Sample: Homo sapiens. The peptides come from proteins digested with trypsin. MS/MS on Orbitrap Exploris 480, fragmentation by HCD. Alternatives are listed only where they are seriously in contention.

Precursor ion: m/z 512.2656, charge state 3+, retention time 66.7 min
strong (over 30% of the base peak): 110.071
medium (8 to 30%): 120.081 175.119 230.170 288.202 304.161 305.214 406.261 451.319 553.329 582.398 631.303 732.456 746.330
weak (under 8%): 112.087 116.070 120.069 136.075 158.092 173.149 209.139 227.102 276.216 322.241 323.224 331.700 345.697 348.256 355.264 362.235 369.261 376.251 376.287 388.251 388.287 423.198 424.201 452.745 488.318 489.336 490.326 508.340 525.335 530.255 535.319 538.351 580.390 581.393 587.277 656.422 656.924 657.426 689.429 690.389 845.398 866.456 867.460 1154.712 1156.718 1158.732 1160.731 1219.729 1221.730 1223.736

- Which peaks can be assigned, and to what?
  110.071 imm H; 553.329 b2; 175.119 y1; 406.261 b1; 305.214 cleaved tag; 631.303 y5; 746.330 y6; 304.161 y2; 120.081 imm F; 525.335 a2; 530.255 y4; 845.398 y7; 345.697 b3(2+); 158.092 y1-NH3; 535.319 b2-H2O; 227.102 int PE; 112.087 imm R-NH3; 452.745 b5(2+); 690.389 b3

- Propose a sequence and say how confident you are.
  (tmtpro)-TFHVDTPEER - very strong

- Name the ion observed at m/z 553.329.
  It is b2 at m/z 553.329: the first 2 residues (TF), charge 1+.

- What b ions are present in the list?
  b1, b2, b3 and b5.

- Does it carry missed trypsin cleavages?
  The peptide contains none.